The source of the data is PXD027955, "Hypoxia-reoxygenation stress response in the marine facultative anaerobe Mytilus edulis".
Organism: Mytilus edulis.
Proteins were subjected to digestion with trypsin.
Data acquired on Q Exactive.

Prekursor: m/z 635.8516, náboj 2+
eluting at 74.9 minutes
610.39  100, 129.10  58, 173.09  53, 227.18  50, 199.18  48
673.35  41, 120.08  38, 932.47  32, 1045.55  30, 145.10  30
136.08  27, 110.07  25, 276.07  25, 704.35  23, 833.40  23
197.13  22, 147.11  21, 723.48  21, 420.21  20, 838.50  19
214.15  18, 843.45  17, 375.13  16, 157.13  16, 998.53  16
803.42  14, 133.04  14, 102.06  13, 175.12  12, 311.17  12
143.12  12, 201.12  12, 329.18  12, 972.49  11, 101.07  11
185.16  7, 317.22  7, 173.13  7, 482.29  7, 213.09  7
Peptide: TAVC(+57.02)DIPPVGLK as its M+1 isotope
Certainty: 90%
Chemical formula: C56H96N14O17S | Monoisotopic mass: 1268.6799 Da | Neutral mass: 1269.689 Da (M+1 peak)
Annotated peaks: 147.11 is y1, 317.22 is y3, 610.39 is y6, 723.48 is y7, 838.50 is y8, 998.53 is y9, 173.09 is b2, 129.10 is y1-H2O, 145.10 is a2, 375.13 is internal VC(+57.02)D, 133.04 is imm C(cam)